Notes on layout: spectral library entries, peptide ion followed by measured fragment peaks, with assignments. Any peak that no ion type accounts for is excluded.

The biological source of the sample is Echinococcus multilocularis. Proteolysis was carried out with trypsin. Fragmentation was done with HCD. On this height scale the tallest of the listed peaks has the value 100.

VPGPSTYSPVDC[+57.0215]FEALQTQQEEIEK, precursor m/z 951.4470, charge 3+
212.104|18% internal-QT-18
230.114|17% internal-QT
242.151|18% internal-LQ
258.109|11% internal-QE
258.145|41% y2-18
276.065|30% internal-DC[+57.0215]
276.156|37% y2
277.119|56% internal-FE
312.156|30% internal-PVD
348.154|19% internal-YSP
389.239|30% y3
437.147|29% internal-C[+57.0215]FE
518.285|30% y4
552.178|11% internal-DC[+57.0215]FE
557.773|13% y9-18^2
603.276|12% internal-PGPSTY
647.326|32% y5
702.344|26% b7
748.297|15% internal-PVDC[+57.0215]FE
758.358|19% y6-17
771.368|48% b8-18
775.381|25% y6
789.378|72% b8
885.433|16% y7-18
886.425|39% b9
903.442|30% y7
985.498|84% b10
1004.489|100% y8
1100.527|70% b11
1114.542|21% y9-18
1115.524|42% y9-17
1132.547|49% y9
1242.572|11% y21-18^2
1245.642|36% y10
1260.556|55% b12
1316.674|25% y11
1445.704|11% y12
How sure: 85%
Could also be: PVGPSTYSPVDC[+57.0215]FEALQTQQEEIEK [15%]

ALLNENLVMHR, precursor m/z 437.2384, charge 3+
102.055|8% E immonium
104.053|7% M immonium
110.072|17% H immonium
157.134|100% a2
175.119|57% y1
185.129|30% b2
295.151|7% y2-17
312.179|19% y2
357.178|7% internal-LNE
358.136|7% internal-NEN
443.219|66% y3
471.220|9% internal-LNEN
498.242|13% y8-17^2
542.288|54% y4
611.321|8% y10-17^2
655.369|22% y5
769.413|33% y6
898.452|18% y7
1012.494|10% y8
How sure: 99%

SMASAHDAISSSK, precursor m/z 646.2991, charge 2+
104.053|8% M immonium
110.072|29% H immonium
129.102|48% y1-18
130.086|23% y1-17
147.113|36% y1
159.076|9% internal-AS
191.085|94% a2
209.103|7% internal-AH
216.135|9% y2-18
219.079|100% b2
234.145|30% y2
290.116|29% b3
321.177|21% y3
324.130|14% internal-AHD
359.138|18% b4-18
377.148|7% b4
395.169|7% internal-AHDA
408.209|37% y4
411.162|8% internal-SAHD
422.710|36% y8^2
430.176|7% b5-18
437.213|13% internal-HDAI
458.229|15% y9^2
492.745|6% y10-18^2
501.745|31% y10^2
521.293|13% y5
537.265|43% y11^2
557.249|10% a6
585.249|8% b6
592.331|25% y6
593.786|6% y12-18^2
602.778|6% y12^2
700.269|11% b7
707.357|47% y7
771.310|26% b8
826.402|7% y8-18
844.413|54% y8
884.400|20% b9
915.452|24% y9
1002.481|30% y10
1073.523|41% y11
How sure: 99%

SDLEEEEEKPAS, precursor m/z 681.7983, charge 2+
102.056|37% E immonium
175.072|28% a2
203.066|68% b2
256.128|15% y3-18
274.140|100% y3
288.154|15% a3
316.151|67% b3
370.124|57% internal-EEE-18
372.176|23% internal-LEE
388.134|43% internal-EEE
402.232|51% y4
445.194|24% b4
517.176|26% internal-EEEE
531.276|26% y5
660.322|25% y6
789.365|27% y7
900.397|19% y8-18
918.403|41% y8
1047.452|23% y9
How sure: 99%

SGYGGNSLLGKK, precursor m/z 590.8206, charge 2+
84.081|22% K-17 immonium
86.097|24% L/I immonium
87.056|6% N immonium
117.066|3% a2
129.102|33% y1-18
130.087|8% y1-17
136.076|100% Y immonium
145.061|4% b2
147.113|12% y1
259.105|3% internal-GNS
308.122|3% b3
332.228|7% y3
437.260|4% y9^2
445.313|6% y4
518.793|6% y10^2
582.310|3% parent-17^2
645.431|3% y6
816.495|5% y8
873.515|21% y9
How sure: 98%